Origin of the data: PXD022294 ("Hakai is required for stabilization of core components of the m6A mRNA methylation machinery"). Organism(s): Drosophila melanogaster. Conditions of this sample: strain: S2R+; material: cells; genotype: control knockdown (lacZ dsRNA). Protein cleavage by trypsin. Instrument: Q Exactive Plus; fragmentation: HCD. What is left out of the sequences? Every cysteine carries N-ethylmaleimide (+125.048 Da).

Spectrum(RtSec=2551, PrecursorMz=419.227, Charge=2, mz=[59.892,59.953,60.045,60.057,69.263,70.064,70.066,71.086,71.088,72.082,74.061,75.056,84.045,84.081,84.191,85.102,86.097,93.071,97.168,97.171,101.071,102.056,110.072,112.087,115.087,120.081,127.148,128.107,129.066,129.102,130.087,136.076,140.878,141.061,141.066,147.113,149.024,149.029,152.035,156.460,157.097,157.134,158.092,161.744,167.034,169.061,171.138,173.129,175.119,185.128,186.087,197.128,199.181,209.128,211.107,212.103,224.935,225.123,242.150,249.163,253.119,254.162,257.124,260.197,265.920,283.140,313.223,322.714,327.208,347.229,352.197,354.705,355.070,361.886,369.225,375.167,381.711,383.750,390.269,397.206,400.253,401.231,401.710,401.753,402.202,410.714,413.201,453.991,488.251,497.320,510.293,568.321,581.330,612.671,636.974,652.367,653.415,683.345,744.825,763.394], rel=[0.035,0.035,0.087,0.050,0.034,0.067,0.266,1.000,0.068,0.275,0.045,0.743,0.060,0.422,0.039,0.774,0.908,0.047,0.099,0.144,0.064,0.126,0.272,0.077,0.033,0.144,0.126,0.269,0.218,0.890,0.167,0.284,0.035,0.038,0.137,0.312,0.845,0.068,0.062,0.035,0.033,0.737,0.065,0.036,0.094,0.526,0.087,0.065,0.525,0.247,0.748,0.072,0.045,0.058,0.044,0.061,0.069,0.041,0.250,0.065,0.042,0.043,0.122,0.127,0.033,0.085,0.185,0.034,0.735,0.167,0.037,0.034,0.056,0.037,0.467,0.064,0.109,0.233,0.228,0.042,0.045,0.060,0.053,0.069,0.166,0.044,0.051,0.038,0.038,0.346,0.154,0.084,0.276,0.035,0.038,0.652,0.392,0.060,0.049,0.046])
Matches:
#1 GQAAYSIK | 0.99
Modified residues: none
Chemical formula: C37H60N10O12
Calculated monoisotopic mass: 836.4392 Da
Cleavages seen: 6 of 7
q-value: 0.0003
Protein: T-complex protein 1 subunit alpha (CCT1, P12613)
Organism: Drosophila melanogaster
Ion assignments: imm(S) at 60.045, imm(Q-NH3) at 84.045, imm(K-NH3) at 84.081, imm(L/I) at 86.097, imm(Q) at 101.071, y1-H2O at 129.102, y1-NH3 at 130.087, imm(Y) at 136.076, y1 at 147.113, a2 at 158.092, b2-NH3 at 169.061, b2 at 186.087, b3 at 257.124, y2 at 260.197, y3 at 347.229, y7-H2O++ at 381.711, precursor-NH3++ at 410.714, y4 at 510.293, y5 at 581.330, y6 at 652.367, y7-NH3 at 763.394